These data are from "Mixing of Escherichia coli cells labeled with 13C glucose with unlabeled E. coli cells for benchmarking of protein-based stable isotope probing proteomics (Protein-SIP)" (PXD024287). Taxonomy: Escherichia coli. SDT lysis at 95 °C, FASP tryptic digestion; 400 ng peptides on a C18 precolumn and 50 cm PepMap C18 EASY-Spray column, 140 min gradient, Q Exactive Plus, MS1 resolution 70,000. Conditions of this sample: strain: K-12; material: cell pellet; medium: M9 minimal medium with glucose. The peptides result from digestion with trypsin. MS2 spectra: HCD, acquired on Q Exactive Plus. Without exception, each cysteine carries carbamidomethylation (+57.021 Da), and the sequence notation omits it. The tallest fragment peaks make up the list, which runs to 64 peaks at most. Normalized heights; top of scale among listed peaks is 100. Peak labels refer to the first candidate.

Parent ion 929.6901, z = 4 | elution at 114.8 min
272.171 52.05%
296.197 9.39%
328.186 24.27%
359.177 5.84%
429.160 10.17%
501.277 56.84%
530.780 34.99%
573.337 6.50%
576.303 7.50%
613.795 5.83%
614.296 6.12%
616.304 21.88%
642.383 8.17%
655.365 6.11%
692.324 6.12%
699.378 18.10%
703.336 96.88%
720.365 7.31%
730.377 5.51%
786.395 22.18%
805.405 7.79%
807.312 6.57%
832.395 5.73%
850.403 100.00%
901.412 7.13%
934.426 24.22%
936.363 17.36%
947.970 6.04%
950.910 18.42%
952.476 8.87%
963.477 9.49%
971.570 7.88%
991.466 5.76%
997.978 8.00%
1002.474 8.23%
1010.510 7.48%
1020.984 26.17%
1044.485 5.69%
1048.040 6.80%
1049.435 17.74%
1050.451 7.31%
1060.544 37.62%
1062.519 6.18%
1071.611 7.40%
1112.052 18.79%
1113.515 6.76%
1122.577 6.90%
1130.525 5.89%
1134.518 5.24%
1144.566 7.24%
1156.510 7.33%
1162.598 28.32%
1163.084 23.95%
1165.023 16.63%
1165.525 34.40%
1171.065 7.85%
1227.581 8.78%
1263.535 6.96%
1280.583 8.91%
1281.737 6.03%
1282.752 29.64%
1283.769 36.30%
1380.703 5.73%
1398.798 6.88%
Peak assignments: 272.171 is y2 +PR, 501.277 is y4 +TQ, 616.304 is y5 +D, 703.336 is y6 +S, 850.403 is y7 +F, 1060.544 is y9 +PL, 328.186 is b3 +DLV, 1263.535 is b11, 832.395 is y7-H2O, 429.160 is internal PDTD
Candidate sequences: {"DLVPDTDSYQEIFAQPHLIDENDPLFSDTQPR": "highly likely"}
Chemical formula: C164H243N41O58 | Calculated mass: 3714.7326 Da | Bonds covered: 8 of 31 | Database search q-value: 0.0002 | Source protein: Putative Lon protease homolog (ycbZ, P75867) | Location: 10-41 | Organism: Escherichia coli